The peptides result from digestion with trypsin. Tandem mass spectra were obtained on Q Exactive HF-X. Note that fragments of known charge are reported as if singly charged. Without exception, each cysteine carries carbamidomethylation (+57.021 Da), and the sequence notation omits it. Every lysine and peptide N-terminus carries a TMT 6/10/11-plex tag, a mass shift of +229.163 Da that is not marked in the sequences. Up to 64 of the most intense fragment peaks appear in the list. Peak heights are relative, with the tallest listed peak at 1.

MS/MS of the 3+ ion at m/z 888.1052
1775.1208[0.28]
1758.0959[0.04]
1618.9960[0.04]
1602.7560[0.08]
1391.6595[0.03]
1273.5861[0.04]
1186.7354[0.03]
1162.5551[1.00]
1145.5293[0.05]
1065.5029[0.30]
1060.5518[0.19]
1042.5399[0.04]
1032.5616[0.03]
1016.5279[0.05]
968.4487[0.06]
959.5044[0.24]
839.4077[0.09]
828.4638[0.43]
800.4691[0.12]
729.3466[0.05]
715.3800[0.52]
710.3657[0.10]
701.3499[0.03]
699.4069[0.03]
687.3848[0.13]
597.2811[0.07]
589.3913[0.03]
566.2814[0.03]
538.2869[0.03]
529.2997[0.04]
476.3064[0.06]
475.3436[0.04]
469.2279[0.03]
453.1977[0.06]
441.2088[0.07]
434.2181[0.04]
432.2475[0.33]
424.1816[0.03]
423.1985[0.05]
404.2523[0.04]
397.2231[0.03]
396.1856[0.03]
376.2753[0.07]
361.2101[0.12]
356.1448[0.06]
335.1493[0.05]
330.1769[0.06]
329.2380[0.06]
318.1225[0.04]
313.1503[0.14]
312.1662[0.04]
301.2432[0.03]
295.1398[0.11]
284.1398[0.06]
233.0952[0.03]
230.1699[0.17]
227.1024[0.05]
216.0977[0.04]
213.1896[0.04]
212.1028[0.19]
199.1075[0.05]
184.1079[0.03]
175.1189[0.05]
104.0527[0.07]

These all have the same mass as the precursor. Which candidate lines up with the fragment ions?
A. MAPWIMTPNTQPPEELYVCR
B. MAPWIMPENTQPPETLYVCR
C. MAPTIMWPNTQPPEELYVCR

A, peptide MAPWIMTPNTQPPEELYVCR. b and y ions matched in the spectrum: 18 for A, 11 for B and 15 for C.

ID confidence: 99%
Marked peaks:
imm M: 104.0527
y1: 175.1189
PN-28 internal: 184.1079
TP internal: 199.1075
PN internal: 212.1028
NT internal: 216.0977
PE internal: 227.1024
intact tag: 230.1699
MT internal: 233.0952
PW internal: 284.1398
TPN-18 internal: 295.1398
TPN internal: 313.1503
y2-17: 318.1225
y2: 335.1493
PEE internal: 356.1448
b1: 361.2101
PWI internal: 397.2231
a2: 404.2523
b2: 432.2475
y3: 434.2181
PNTQ internal: 441.2088
PPEE internal: 453.1977
PEEL internal: 469.2279
b3: 529.2997
PPEEL internal: 566.2814
y4: 597.2811
a4: 687.3848
y5: 710.3657
b4: 715.3800
PPEELY internal: 729.3466
a5: 800.4691
b5: 828.4638
y6: 839.4077
b6: 959.5044
y7: 968.4487
a7: 1032.5616
b7-18: 1042.5399
b7: 1060.5518
y8: 1065.5029
y9-17: 1145.5293
y9: 1162.5551
y10-17: 1273.5861
y11: 1391.6595
y13: 1602.7560